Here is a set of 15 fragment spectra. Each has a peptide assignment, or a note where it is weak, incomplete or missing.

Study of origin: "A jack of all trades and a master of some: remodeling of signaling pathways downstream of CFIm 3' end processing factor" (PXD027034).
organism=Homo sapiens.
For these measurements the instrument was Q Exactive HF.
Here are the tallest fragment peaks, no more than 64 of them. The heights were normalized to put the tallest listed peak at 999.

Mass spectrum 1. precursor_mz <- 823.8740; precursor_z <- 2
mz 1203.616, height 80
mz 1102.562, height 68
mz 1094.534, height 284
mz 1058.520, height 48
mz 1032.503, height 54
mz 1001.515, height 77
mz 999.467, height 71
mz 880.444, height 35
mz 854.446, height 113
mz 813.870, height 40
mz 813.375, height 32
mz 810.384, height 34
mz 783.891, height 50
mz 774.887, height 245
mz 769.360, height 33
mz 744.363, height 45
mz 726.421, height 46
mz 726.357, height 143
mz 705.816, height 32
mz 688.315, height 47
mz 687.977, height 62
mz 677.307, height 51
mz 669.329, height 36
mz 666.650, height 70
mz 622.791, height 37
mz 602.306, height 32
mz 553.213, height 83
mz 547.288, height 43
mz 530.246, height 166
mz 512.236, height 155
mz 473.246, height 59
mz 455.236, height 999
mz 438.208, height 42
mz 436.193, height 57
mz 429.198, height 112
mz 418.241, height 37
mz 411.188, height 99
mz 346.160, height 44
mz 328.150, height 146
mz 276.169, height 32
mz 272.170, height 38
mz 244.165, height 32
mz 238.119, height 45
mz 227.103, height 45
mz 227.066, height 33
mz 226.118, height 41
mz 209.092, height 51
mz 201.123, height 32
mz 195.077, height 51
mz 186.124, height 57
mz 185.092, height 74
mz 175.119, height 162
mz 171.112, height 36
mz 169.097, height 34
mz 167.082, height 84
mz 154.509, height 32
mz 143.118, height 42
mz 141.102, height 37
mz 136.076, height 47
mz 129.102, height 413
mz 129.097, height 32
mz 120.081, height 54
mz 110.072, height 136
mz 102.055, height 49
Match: [Acetyl]-TTTTTFKGVDPNS[Phospho]R
ID confidence: 0.99
Theoretical neutral mass: 1645.7349 Da
Error: -0.9 ppm
Cleavages seen: 4 of 13
Species: Homo sapiens
Ions assigned: 120.081 imm. F; 175.119 y1; 186.124 int(KG); 227.103 b2-18; 276.169 int(FK); 328.150 b3-18; 346.160 b3; 429.198 b4-18; 455.236 y4-98; 530.246 b5-18; 553.213 y4; 602.306 y11-98^2; 669.329 y6-98; 677.307 b6-18; 726.357 y7-98; 774.887 prec-98^2; 854.446 y8-98; 880.444 b8; 1001.515 y9-98; 1094.534 b10; 1102.562 y10-98; 1203.616 y11-98

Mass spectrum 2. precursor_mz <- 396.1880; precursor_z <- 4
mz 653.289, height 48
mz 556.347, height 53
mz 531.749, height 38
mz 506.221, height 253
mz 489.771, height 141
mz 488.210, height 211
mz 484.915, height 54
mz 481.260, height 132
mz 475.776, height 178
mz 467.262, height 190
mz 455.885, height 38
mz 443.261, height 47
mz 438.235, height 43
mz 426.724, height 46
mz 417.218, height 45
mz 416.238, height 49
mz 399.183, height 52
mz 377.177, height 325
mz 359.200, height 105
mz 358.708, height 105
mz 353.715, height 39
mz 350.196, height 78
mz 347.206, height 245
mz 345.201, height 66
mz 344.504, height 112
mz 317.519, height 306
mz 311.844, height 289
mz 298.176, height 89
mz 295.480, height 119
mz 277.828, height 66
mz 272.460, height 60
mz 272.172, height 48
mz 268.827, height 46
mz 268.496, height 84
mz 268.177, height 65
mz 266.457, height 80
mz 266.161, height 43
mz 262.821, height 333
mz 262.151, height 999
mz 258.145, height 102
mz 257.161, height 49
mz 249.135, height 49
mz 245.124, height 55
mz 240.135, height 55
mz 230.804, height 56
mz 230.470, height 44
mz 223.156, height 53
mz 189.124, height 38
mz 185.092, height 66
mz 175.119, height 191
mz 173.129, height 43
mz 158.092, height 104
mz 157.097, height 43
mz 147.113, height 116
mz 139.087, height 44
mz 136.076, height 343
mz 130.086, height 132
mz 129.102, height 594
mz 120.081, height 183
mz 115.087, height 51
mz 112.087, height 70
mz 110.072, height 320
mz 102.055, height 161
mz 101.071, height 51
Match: KRHSRS[Phospho]PFEDSR
ID confidence: 0.80
Not ruled out: KRHS[Phospho]RSPFEDSR (prob. 0.20)
Species: Homo sapiens
Ions assigned (top candidate): 102.055 imm. E; 110.072 imm. H; 112.087 imm. R-17; 120.081 imm. F; 158.092 y1-17; 175.119 y1; 245.124 y2-17; 262.151 y2; 268.177 b2-17; 377.177 y3; 416.238 b7-98^2; 488.210 y4-18; 489.771 b8-98^2; 506.221 y4; 531.749 y9-98^2; 653.289 y5

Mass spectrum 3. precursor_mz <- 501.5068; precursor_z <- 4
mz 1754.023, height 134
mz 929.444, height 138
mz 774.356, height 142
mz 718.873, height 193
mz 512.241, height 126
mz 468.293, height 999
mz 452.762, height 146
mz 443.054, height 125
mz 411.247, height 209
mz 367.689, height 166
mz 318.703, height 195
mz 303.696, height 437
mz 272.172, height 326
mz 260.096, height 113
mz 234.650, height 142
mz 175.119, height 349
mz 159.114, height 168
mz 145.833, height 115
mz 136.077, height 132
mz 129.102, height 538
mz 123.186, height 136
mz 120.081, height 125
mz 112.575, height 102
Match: no confident match

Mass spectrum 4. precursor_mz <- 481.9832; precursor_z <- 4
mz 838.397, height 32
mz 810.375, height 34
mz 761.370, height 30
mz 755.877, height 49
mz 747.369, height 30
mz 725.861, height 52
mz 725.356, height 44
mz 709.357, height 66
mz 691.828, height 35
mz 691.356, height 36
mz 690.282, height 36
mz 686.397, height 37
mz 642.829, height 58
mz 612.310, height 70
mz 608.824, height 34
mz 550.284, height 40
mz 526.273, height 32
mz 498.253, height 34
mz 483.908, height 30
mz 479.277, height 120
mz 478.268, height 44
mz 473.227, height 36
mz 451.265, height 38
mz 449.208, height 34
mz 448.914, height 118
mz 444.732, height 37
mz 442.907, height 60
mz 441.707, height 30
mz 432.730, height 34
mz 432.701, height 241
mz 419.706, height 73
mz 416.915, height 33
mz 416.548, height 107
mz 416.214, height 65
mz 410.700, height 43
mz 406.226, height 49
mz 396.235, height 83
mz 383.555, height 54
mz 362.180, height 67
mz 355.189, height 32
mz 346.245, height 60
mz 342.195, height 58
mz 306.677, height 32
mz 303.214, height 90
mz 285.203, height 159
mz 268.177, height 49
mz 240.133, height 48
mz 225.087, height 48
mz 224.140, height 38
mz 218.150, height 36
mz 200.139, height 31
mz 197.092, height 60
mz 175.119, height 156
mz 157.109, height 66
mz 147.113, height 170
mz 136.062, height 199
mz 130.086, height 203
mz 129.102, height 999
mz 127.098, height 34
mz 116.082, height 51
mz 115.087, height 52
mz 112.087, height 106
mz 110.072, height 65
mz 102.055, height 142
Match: unassigned

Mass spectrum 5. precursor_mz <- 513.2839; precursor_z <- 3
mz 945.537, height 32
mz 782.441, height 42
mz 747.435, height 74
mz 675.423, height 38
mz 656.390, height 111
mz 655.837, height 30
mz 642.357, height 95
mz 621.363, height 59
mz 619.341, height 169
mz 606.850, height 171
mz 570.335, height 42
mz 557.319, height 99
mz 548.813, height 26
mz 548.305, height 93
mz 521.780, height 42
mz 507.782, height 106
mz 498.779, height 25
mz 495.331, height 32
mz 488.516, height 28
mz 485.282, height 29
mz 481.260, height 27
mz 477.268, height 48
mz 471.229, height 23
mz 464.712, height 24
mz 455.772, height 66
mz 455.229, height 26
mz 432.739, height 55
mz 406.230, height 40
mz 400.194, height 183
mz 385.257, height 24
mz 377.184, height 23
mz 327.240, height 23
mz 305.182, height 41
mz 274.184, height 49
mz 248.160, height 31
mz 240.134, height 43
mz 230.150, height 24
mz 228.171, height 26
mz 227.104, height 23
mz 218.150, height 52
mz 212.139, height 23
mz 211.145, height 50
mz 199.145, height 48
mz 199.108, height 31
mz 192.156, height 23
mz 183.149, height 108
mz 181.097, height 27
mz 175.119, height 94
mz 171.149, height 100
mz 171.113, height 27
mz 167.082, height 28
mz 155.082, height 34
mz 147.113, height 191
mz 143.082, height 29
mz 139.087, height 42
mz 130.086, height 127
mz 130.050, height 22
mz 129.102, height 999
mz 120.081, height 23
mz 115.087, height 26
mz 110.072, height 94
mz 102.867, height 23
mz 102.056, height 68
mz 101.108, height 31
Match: none found

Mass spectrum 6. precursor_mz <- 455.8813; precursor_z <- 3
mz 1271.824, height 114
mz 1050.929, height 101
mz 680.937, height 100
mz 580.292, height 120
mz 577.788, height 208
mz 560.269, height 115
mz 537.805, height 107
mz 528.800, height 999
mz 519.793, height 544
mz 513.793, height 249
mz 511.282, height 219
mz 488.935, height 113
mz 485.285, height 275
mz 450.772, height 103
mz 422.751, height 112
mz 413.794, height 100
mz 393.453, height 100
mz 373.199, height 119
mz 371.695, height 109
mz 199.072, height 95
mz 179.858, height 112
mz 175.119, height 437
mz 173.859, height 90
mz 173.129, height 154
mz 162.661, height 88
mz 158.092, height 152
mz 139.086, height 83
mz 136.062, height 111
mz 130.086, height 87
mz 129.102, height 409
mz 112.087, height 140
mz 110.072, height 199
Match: not identified

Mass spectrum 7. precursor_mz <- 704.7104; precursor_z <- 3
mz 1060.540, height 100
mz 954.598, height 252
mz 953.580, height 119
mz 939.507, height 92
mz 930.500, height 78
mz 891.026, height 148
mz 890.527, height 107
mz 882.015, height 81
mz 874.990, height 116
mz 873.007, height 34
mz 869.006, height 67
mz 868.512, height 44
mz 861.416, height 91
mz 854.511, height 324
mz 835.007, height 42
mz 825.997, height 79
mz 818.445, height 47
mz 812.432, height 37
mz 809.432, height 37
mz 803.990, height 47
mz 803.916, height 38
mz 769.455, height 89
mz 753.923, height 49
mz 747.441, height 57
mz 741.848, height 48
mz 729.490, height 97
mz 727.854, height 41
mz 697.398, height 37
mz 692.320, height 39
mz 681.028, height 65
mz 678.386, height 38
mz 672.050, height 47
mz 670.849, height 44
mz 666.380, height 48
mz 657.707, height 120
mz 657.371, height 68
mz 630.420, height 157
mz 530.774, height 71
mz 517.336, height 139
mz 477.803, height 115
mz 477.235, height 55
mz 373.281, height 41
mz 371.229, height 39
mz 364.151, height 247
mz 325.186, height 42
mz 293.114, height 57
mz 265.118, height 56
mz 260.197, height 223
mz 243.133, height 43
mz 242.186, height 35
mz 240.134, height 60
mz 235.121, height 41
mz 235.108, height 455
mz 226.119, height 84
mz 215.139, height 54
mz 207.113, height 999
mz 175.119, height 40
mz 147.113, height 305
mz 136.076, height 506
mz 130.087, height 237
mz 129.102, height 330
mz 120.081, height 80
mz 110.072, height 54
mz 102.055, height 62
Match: AYELEKRTS[Phospho]PQVLGSILK
ID confidence: 0.85
Not ruled out: AYELEKRT[Phospho]SPQVLGSILK (prob. 0.15)
Theoretical neutral mass: 2111.1028 Da
Error: +3.1 ppm
Cleavages seen: 12 of 17
Species: Homo sapiens
Ions assigned (top candidate): 102.055 imm. E; 129.102 y1-18; 130.087 y1-17; 136.076 imm. Y; 147.113 y1; 207.113 a2; 215.139 int(EL-28); 226.119 int(PQ); 235.108 b2; 242.186 y2-18; 243.133 int(EL); 260.197 y2; 265.118 int(YE-28); 293.114 int(YE); 325.186 int(PQV); 364.151 b3; 371.229 int(LEK); 373.281 y3; 477.235 b4; 477.803 y9^2; 517.336 y5; 530.774 b9-98^2; 630.420 y6; 672.050 prec-98^3; 681.028 y17^3; 692.320 b11^2; 729.490 y7; 741.848 b12^2; 753.923 y13^2; 769.455 y14-98^2; 818.445 y14^2; 825.997 y15-98^2; 861.416 b15-18^2; 874.990 y15^2; 890.527 y16-98^2; 891.026 y16-98^2 13C; 930.500 y16-18^2; 939.507 y16^2; 954.598 y9; 1060.540 b9-98

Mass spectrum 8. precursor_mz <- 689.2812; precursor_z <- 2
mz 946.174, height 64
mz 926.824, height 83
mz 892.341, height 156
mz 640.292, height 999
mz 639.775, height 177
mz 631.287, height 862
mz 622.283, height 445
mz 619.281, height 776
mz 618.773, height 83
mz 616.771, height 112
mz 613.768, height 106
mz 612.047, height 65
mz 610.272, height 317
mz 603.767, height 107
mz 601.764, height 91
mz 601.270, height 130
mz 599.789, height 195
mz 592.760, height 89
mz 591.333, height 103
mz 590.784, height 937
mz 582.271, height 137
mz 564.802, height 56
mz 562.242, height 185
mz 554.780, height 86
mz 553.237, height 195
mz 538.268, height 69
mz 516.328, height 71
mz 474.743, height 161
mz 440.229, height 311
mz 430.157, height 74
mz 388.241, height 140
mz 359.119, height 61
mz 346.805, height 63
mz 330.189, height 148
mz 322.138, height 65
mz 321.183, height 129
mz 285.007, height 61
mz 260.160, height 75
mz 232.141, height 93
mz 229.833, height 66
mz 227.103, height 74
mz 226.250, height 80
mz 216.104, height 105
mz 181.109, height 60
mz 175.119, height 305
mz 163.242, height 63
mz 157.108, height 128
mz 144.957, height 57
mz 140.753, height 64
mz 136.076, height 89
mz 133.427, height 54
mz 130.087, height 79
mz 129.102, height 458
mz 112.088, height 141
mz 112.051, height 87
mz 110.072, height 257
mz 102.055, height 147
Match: [Acetyl]-S[Phospho]GYSSDRDRGR
ID confidence: 0.45
Not ruled out: [Acetyl]-SGYSS[Phospho]DRDRGR (prob. 0.35); [Acetyl]-SGYS[Phospho]SDRDRGR (prob. 0.15)
Species: Homo sapiens
Ions assigned (top candidate): 112.088 imm. R-17; 136.076 imm. Y; 157.108 y1-18; 175.119 y1; 232.141 y2; 321.183 y5-18^2; 330.189 y5^2; 388.241 y3; 553.237 b10-98^2; 640.292 prec-98^2; 892.341 b8-98

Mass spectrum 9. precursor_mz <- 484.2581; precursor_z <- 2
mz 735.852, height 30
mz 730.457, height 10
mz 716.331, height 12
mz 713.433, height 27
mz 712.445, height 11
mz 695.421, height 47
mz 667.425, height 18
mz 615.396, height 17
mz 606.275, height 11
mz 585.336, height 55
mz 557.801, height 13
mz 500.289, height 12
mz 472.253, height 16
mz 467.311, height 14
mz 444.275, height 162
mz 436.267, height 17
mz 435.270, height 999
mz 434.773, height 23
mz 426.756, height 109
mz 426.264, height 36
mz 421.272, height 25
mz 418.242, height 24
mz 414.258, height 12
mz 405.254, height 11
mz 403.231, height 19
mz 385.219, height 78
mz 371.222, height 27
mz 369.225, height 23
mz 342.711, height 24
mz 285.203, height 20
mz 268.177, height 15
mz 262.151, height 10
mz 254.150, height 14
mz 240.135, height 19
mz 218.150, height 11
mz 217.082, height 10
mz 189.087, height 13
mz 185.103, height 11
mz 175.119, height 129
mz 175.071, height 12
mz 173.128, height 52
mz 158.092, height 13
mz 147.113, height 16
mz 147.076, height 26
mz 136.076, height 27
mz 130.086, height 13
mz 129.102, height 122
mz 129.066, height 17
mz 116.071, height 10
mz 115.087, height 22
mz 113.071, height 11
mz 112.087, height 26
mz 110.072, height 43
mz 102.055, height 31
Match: unassigned

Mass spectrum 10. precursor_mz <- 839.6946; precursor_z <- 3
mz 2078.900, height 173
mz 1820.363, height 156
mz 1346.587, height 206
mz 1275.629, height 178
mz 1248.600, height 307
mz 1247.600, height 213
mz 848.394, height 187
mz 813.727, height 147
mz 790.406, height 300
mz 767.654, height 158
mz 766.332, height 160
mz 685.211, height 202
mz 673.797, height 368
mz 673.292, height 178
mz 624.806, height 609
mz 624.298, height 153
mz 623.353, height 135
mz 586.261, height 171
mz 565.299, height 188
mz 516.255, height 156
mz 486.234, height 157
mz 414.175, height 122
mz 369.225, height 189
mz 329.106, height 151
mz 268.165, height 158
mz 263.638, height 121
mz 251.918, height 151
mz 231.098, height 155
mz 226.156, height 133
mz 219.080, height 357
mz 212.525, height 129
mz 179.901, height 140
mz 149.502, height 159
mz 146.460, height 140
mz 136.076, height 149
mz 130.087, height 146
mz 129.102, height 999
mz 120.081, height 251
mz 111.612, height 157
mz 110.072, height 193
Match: no reliable match

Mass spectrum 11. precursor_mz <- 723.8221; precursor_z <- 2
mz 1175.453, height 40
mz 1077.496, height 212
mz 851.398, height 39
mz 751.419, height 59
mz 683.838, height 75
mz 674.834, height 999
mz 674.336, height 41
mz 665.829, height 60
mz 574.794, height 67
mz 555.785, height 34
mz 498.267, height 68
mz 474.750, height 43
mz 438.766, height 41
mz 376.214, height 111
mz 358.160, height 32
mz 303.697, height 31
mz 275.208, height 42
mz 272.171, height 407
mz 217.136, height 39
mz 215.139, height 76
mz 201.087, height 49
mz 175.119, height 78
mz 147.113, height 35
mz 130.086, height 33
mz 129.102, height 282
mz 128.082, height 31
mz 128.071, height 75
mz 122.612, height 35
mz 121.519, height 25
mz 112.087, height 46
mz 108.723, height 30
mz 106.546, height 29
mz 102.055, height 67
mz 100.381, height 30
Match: no confident match

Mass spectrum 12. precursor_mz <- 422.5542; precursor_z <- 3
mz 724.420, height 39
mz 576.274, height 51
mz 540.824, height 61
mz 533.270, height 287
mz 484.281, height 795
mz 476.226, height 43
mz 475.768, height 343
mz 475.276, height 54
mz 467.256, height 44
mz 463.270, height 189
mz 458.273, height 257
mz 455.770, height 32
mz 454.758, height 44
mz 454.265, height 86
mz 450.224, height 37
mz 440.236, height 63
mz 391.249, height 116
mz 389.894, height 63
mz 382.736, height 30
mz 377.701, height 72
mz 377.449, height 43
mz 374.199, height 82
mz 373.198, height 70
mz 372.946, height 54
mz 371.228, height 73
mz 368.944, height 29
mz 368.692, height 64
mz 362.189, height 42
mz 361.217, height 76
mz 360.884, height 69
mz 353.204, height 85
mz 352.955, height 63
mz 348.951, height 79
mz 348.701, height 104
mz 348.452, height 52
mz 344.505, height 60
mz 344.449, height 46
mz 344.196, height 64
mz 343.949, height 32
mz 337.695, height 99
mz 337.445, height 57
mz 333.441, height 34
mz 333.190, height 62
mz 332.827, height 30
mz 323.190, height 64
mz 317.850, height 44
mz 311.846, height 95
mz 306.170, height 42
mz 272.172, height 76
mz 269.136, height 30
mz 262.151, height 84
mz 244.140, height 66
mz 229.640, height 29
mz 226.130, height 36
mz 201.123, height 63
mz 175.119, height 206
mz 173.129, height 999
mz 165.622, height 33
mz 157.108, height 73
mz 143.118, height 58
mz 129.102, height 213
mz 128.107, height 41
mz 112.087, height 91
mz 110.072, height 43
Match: no confident match

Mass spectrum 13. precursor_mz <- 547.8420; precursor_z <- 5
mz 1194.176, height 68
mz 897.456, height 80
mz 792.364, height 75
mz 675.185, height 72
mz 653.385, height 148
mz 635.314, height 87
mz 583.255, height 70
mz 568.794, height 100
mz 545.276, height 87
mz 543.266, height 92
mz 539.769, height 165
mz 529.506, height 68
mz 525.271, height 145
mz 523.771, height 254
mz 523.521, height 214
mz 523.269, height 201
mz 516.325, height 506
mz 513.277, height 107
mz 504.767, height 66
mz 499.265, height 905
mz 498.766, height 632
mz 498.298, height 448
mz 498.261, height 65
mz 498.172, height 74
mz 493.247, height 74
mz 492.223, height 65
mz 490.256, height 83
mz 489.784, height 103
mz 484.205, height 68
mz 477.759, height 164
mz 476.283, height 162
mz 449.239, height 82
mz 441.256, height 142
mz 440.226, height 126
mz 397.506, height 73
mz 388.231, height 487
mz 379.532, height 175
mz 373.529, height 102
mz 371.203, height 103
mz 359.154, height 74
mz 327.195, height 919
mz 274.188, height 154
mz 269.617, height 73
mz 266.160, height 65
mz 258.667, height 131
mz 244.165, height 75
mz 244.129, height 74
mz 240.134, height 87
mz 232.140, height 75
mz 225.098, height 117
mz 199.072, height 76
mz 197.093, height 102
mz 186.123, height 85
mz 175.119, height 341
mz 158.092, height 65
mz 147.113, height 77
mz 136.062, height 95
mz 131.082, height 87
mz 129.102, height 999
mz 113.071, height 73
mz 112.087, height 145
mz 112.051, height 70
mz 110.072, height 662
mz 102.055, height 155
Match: no reliable match

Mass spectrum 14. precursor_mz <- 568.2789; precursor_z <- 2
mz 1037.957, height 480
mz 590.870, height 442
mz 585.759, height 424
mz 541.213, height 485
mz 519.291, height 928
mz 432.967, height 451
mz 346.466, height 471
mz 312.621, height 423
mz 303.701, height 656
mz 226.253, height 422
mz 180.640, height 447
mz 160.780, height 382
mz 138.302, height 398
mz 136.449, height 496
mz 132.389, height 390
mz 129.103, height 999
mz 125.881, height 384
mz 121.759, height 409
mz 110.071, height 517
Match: unidentified

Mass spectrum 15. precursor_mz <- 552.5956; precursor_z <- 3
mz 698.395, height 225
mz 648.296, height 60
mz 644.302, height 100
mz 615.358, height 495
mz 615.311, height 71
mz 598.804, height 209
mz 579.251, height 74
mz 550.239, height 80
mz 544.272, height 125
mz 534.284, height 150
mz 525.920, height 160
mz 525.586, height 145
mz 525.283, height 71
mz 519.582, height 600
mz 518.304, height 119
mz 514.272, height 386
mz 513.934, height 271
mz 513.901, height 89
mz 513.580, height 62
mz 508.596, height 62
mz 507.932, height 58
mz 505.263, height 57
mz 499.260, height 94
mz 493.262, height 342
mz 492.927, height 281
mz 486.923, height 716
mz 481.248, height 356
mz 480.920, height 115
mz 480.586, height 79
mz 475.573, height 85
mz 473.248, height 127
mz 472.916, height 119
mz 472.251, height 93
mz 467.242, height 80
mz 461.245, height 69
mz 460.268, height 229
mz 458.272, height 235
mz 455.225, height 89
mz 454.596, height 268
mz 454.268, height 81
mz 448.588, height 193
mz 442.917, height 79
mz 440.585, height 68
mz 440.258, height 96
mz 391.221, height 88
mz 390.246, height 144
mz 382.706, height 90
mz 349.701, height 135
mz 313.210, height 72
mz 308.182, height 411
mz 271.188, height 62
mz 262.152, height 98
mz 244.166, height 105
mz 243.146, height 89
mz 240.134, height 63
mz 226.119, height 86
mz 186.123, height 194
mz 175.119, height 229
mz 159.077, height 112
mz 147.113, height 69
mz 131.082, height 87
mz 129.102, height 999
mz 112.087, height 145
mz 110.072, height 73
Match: TGGKEAASGTT[Phospho]PQKSR
ID confidence: 0.98
Theoretical neutral mass: 1654.7676 Da
Error: -1.6 ppm
Cleavages seen: 8 of 15
Species: Homo sapiens
Ions assigned: 112.087 imm. R-17; 131.082 a2; 159.077 b2; 175.119 y1; 243.146 int(GGK); 262.152 y2; 308.182 y5^2; 349.701 y6-98^2; 390.246 y3; 455.225 b5-18; 472.251 y9-98^2; 518.304 y4; 544.272 b6; 615.311 b7; 615.358 y5; 698.395 y6-98